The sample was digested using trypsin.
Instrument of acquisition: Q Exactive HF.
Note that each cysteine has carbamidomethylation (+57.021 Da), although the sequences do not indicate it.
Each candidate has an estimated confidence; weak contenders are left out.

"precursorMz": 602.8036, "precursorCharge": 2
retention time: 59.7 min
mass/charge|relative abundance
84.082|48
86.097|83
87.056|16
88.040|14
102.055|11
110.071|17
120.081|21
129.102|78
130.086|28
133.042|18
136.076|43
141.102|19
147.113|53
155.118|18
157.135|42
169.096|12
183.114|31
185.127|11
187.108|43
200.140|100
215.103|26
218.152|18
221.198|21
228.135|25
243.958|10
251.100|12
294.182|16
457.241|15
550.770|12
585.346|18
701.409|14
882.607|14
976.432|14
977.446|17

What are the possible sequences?
NLNYDKYFK, high, 99%

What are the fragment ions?
immonium K-NH3 = 84.082, immonium L/I = 86.097, a1 = 87.056, immonium D = 88.040, immonium F = 120.081, y1-H2O = 129.102, y1-NH3 = 130.086, immonium Y = 136.076, y1 = 147.113, a2 = 200.140, b2 = 228.135, y2 = 294.182, y3 = 457.241, y4 = 585.346

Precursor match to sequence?
The m/z calculates to 602.8035, so the error is +0.2 ppm.